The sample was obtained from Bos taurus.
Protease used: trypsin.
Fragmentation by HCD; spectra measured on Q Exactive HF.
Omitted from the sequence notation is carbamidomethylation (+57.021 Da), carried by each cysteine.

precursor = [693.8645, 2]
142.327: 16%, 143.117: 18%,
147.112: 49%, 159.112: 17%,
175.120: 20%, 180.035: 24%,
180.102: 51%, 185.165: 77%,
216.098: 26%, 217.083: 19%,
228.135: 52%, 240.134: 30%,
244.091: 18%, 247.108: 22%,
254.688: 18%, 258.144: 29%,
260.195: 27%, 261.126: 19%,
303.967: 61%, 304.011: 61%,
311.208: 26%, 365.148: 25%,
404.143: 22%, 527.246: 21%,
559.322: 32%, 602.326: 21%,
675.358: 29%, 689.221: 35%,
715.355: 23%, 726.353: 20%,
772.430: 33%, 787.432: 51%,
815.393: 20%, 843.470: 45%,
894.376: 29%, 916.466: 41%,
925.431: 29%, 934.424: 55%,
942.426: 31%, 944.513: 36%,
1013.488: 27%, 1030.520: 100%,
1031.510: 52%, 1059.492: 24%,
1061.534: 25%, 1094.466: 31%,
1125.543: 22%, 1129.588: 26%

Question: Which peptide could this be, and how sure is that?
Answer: LGSVNEDLNGQLK
Assignment confidence: confident, 99%

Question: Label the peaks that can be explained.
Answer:
mz,ion
143.117,a2
147.112,y1
240.134,b3-H2O
258.144,b3
260.195,y2
559.322,y5
787.432,y7
916.466,y8
925.431,b9-NH3
1013.488,y9-NH3
1030.520,y9
1129.588,y10